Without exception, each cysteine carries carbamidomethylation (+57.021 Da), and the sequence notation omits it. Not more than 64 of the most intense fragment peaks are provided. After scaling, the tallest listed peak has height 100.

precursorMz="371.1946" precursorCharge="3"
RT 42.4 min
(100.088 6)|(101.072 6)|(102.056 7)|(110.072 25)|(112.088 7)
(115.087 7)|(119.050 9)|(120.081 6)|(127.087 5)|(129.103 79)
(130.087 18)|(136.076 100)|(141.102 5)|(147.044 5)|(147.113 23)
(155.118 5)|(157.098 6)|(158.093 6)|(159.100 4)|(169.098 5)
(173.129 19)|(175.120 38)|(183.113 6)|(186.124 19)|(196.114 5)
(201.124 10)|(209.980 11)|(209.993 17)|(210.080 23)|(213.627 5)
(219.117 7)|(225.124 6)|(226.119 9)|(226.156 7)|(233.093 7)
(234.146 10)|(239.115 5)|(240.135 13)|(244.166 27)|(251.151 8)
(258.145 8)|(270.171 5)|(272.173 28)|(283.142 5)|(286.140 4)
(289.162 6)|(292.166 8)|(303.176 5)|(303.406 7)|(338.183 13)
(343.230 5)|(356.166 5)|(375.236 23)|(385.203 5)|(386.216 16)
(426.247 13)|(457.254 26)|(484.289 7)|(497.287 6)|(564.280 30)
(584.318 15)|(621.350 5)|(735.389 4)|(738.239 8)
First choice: YNVNHHLSK, 90%
Theoretical neutral mass: 1110.5570 Da | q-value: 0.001 | Taxon: Drosophila melanogaster | Peptide ends: one end was not made by the enzyme | Order taken from the database: Y1-V3, H6-L7
What each peak is: {"Imm-H": 110.072, "y(1)-H2O": 129.103, "y(1)-NH3": 130.087, "Imm-Y": 136.076, "y(1)": 147.113, "y(2)": 234.146, "internal HLS": 338.183, "y(4)": 484.289, "y(5)": 621.350, "y(6)": 735.389}

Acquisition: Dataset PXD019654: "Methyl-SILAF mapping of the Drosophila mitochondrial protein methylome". The biological source of the sample is Drosophila melanogaster. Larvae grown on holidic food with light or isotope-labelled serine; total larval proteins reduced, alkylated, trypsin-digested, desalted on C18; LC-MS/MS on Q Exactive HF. Protease: trypsin. Fragmentation method: HCD.